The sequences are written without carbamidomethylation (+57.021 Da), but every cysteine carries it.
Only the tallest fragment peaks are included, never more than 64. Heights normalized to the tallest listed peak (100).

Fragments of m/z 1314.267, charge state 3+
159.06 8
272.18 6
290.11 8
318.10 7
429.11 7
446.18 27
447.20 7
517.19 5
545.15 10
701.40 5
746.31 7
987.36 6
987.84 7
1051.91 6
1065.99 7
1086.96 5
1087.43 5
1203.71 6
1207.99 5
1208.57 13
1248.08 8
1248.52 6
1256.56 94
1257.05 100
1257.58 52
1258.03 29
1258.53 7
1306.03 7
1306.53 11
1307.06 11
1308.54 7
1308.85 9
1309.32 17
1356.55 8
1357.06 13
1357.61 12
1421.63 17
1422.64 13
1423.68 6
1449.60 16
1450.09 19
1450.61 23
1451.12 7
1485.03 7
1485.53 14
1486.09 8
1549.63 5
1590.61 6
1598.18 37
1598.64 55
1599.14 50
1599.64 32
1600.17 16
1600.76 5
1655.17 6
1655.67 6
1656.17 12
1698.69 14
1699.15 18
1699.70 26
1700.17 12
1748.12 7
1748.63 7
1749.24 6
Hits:
  WMQVSNPEAGETVPGGQAQTGASTESGRQEWSSTHPR, probability 90%
Formula: C164H250N52O60S; Explained intensity: 39%; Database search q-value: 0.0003; Species: Homo sapiens; Neutral mass: 3939.779 Da
Peaks accounted for: y2 272.18 | a2 290.11 | b2 318.10 | b3-NH3 429.11 | b3 446.18 | b3+i 447.20 | a4 517.19 | b4 545.15 | y19(3+) 701.40 | b6 746.31 | y18(2+) 987.84 | y31(3+) 1065.99 | y20(2+) 1086.96 | y23(2+) 1207.99 | y24(2+) 1257.05 | y25(2+) 1306.53 | precursor-H2O(3+) 1308.54 | y26(2+) 1357.06 | y27(2+) 1421.63 | y28(2+) 1450.09 | y29(2+) 1485.53 | y30(2+) 1549.63 | y31(2+) 1598.64 | y32(2+) 1655.17 | y33(2+) 1699.15 | y34(2+) 1748.63

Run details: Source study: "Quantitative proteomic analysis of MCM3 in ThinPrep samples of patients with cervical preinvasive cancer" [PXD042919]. Organism of origin: Homo sapiens. Enzyme: trypsin. Fragments were measured at unit resolution, so match them within 0.5 m/z.